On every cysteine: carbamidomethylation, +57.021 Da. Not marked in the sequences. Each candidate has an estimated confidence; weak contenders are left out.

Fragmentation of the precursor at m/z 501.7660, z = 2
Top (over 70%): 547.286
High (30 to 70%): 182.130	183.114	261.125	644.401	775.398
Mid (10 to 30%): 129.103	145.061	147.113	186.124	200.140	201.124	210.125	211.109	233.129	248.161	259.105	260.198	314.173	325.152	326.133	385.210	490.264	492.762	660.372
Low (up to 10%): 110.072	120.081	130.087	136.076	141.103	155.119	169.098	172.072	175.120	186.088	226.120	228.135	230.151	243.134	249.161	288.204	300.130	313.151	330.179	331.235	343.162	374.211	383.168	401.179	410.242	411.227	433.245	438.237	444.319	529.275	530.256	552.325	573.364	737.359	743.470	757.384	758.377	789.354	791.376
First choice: QVDIGGGQTK
Certainty: 0.99
PTMs: none; Elemental formula: C41H71N13O16; Precursor error: +3.3 ppm; Share of listed intensity explained: 50%; Cleavages seen: 7 of 9; Protein: Endoplasmic reticulum chaperone BiP (HSPA5, P11021); Protein positions: 129-138; Protein's organism: Homo sapiens
Assigned peaks:
147.11: y(1)+ +K
248.16: y(2)+ +T
433.25: y(4)+ +GQ
490.26: y(5)+ +G
547.29: y(6)+ +G
660.37: y(7)+ +I
775.40: y(8)+ +D
228.14: b(2)+ +QV
343.16: b(3)+ +D
129.10: y(1)-H2O+
130.09: y(1)-NH3+
230.15: y(2)-H2O+
529.28: y(6)-H2O+
530.26: y(6)-NH3+
757.38: y(8)-H2O+
758.38: y(8)-NH3+
210.13: b(2)-H2O+
211.11: b(2)-NH3+
325.15: b(3)-H2O+
326.13: b(3)-NH3+
438.24: b(4)-H2O+
737.36: b(8)-H2O+
200.14: a(2)+
492.76: precursor-H2O++
172.07: int. GGG
186.09: int. GQ
300.13: int. GGGQ
385.21: int. VDIG

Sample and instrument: The sample was prepared from Homo sapiens. Note that fragmentation was by HCD.